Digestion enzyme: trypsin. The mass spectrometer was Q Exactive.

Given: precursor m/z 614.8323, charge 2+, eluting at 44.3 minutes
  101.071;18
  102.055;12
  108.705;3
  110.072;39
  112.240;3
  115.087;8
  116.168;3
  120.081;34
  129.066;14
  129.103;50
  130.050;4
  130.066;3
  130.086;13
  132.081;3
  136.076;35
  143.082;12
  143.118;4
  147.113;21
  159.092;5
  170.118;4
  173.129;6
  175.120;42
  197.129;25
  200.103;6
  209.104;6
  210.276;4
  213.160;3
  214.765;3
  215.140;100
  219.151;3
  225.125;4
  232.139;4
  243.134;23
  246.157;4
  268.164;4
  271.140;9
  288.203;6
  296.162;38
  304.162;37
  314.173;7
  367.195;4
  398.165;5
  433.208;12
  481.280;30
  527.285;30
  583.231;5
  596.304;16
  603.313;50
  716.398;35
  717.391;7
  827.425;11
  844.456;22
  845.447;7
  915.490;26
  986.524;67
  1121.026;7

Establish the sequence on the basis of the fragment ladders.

A precursor at m/z 614.8323 with charge 2+ means a neutral mass of 1227.650 Da.

The y ions, taken from the C-terminus, build up from water plus a proton (19.018):
y1 175.120: +156.102 = R
y2 304.162: +129.042 = E
y3 433.208: +129.046 = E
y5 603.313: +170.105 = a gap (could be A + V, or G + L/I, in either order)
y6 716.398: +113.085 = L/I
y7 844.456: +128.058 = Q
y8 915.490: +71.034 = A
y9 986.524: +71.034 = A
End of the y ladder to MH+: 242.13 = a gap (could be E + L/I, or K + N, in either order)

With a proton (1.007) as the starting point, the b ladder from the N-terminus reads:
b2 243.134: +242.127 = a gap (could be E + L/I, or K + N, in either order)
b3 314.173: +71.039 = A

Partial sequence: (242.127 Da)AAQL(170.105 Da)EER. Mass does not tell L from I, so L stands for either.

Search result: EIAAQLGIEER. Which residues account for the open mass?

EI weighs 242.127, for the gap of 242.127.
GI weighs 170.106, for the gap of 170.105.
The peptide's calculated mass is 1227.646 Da.

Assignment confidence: secure, 99%
Peak identities: immonium Q at 101.071 | a1 at 102.055 | AA-CO internal at 115.087 | AA internal at 143.082 | y1 at 175.120 | AQ internal at 200.103 | a2 at 215.140 | b2-H2O at 225.125 | b2 at 243.134 | AAQ internal at 271.140 | b3-H2O at 296.162 | y2 at 304.162 | b3 at 314.173 | b4-H2O at 367.195 | y3 at 433.208 | y5 at 603.313 | y6 at 716.398 | y7-NH3 at 827.425 | y7 at 844.456 | y8 at 915.490 | y9 at 986.524